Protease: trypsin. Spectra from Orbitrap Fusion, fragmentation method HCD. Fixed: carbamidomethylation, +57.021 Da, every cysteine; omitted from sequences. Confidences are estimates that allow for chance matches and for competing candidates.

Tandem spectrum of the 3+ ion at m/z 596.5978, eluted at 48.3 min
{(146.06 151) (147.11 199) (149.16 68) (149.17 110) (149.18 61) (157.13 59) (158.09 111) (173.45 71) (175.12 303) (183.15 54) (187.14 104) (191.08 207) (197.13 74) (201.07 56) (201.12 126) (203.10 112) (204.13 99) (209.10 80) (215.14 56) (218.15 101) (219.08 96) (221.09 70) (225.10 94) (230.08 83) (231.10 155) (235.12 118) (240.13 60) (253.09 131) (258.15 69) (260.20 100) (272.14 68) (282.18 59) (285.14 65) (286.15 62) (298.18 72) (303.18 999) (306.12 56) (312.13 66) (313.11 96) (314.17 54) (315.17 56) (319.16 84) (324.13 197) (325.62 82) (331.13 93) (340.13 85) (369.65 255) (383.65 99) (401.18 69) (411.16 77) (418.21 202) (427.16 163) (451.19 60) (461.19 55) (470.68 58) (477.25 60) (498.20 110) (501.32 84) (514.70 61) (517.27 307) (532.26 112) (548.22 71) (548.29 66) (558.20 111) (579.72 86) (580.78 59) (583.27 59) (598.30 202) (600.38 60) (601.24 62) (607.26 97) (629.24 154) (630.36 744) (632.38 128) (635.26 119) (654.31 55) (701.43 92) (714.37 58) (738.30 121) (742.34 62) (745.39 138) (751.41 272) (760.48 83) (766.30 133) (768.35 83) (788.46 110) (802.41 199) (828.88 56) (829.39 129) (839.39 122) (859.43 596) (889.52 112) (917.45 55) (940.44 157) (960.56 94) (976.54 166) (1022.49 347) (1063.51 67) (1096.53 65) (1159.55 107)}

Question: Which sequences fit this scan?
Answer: MSSHDAHYGGN(+0.98)LVDGAR [0.99]

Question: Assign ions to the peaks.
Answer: 303.18 y3, 630.36 y6, 859.43 y9, 1022.49 y10, 517.27 y5, 175.12 y1, 191.08 a2, 418.21 y4, 802.41 y8, 324.13 internal HDA, 427.16 internal SSHD, 629.24 b6, 745.39 y7, 766.30 b7, 253.09 internal HD, 738.30 a7, 558.20 b5, 158.09 y1-NH3, 1159.55 y11, 383.65 b7 2+, 219.08 b2, 225.10 internal SH, 579.72 b11 2+, 340.13 internal SHD, 230.08 internal GGN(+0.98), 209.10 internal AH, 411.16 internal SHDA, 221.09 internal YG, 401.18 y4-NH3, 312.13 internal SSH, 601.24 a6, 286.15 y3-NH3, 306.12 b6-H2O 2+, 828.88 y16 2+, 201.07 b2-H2O, 461.19 internal HDAH

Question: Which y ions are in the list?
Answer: y1, y3, y4, y5, y6, y7, y8, y9, y10, y11 and y16.

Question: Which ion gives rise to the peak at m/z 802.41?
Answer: What appears at m/z 802.41 is y8, namely the last 8 residues (GNLVDGAR), charge 1+.

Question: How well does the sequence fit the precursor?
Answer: Theory gives m/z 596.5970; the error is then +1.3 ppm.